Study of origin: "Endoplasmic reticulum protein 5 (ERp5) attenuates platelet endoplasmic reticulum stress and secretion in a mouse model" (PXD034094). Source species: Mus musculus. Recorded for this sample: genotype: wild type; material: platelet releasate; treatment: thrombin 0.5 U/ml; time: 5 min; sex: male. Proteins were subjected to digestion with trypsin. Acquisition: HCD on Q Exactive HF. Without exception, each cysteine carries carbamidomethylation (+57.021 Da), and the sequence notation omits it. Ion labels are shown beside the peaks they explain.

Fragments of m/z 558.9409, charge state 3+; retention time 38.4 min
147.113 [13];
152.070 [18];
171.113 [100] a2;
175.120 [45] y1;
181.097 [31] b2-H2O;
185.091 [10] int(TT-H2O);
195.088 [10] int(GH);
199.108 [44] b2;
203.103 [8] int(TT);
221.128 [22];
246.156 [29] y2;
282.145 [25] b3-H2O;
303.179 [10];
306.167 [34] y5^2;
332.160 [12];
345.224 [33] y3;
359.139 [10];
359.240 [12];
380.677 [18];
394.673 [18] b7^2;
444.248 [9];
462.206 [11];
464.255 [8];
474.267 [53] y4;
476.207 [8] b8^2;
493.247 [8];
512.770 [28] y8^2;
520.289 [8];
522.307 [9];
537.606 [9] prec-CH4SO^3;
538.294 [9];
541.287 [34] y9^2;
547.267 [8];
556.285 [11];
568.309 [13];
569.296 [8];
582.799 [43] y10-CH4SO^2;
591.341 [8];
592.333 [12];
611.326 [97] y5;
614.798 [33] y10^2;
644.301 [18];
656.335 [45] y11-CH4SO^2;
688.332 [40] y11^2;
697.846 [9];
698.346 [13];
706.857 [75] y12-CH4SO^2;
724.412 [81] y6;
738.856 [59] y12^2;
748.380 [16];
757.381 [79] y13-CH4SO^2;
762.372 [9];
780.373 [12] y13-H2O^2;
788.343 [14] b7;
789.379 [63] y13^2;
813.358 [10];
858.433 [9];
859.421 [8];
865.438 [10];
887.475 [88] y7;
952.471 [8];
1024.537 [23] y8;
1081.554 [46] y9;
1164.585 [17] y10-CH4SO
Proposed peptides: {"PTTFM(+15.99)GHYLHEVAR": "very strong"}
Modifications: oxidation on M5; Chemical formula: C75H111N21O21S; Precursor error: +1.5 ppm; Backbone bonds with an ion: 13 of 13; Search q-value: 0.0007; Protein: Albumin (Alb, P07724); Protein positions: 155-168; Taxon: Mus musculus; Measured neutral mass: 1673.801 Da; Peptide ends: one end was not made by the enzyme; Residues whose order the peaks leave open: none